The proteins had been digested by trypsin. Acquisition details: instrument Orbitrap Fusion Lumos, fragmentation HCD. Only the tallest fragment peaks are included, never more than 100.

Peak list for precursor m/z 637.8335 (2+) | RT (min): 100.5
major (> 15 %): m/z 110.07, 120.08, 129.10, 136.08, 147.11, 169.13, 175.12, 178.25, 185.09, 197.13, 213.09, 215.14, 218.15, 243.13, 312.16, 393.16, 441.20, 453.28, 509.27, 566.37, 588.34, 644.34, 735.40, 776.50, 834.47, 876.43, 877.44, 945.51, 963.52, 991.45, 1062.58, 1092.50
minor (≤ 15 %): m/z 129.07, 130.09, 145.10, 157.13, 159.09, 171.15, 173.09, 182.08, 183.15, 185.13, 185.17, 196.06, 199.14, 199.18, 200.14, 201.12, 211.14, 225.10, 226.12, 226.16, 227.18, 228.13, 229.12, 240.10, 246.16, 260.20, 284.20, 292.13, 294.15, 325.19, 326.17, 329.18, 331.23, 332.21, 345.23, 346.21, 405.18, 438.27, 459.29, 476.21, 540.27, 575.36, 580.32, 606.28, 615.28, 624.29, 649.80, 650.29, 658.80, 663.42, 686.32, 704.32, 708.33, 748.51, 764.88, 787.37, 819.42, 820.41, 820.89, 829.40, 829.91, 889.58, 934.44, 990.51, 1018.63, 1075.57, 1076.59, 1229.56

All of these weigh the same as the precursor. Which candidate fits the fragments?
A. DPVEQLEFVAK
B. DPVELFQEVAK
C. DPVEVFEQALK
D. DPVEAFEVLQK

The answer is C, DPVEVFEQALK.

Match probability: 99%
Peaks accounted for: 120.08 -> immonium F; 129.10 -> y1-H2O; 130.09 -> y1-NH3; 147.11 -> y1; 185.09 -> a2; 213.09 -> b2; 260.20 -> y2; 294.15 -> b3-H2O; 312.16 -> b3; 326.17 -> int PVE; 331.23 -> y3; 405.18 -> int FEQ; 441.20 -> b4; 459.29 -> y4; 476.21 -> int FEQA; 540.27 -> b5; 580.32 -> y10²⁺; 588.34 -> y5; 735.40 -> y6; 834.47 -> y7; 945.51 -> y8-H2O; 963.52 -> y8; 1062.58 -> y9